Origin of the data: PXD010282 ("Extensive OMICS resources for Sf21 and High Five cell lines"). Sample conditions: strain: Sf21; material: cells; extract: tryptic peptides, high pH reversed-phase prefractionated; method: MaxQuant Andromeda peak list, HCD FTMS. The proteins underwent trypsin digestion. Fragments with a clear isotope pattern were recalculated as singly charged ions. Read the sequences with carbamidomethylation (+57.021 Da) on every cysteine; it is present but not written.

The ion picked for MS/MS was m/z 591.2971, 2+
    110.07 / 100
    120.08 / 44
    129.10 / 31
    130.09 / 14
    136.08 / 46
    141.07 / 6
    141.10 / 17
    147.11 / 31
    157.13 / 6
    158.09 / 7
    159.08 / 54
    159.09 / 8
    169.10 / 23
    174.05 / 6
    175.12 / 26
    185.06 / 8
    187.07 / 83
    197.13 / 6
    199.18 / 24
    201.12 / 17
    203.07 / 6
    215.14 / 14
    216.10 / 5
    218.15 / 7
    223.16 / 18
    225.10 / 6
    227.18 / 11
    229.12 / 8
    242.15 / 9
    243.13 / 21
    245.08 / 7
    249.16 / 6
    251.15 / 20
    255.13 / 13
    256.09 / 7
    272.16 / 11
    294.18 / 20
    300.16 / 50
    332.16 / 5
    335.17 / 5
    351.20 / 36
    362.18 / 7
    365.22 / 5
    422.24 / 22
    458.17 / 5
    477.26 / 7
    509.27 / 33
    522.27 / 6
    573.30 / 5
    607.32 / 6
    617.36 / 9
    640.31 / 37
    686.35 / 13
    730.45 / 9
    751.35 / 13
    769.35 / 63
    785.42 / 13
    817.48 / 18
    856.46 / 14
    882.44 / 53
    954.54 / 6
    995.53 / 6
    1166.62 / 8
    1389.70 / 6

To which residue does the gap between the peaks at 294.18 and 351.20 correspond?
Taking the difference yields 57.02, in agreement with glycine (G), residue mass 57.02.

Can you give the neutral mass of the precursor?
1180.580 Da, i.e. (m/z − 1.00728) × 2.

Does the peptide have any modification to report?
Modifications to report: none.

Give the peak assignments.
y1 +K = 147.11, y2 +F = 294.18, y3 +G = 351.20, y4 +A = 422.24, y5 +S = 509.27, y6 +M = 640.31, y7 +E = 769.35, y8 +L = 882.44, y9 +L = 995.53, b2 +DA = 187.07, b3 +L = 300.16, y1-H2O = 129.10, y1-NH3 = 130.09, y7-H2O = 751.35, a2 = 159.08, a3 = 272.16, internal LL-CO = 199.18, internal LE-CO = 215.14, internal SAG = 216.10, internal LL = 227.18, internal LE = 243.13, F immonium = 120.08

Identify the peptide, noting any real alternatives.
DALLEMSAGFK
Conf.: confident

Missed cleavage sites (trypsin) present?
It has none.

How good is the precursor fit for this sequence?
Calculated m/z 591.2972 implies an error of -0.1 ppm.

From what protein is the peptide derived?
Proteasome-associated protein ECM29 homolog isoform X1 (LOC118282409, A0A9R0DLS0, Spodoptera frugiperda), residues 432 to 442 (not unique: other genes encoding it, 1).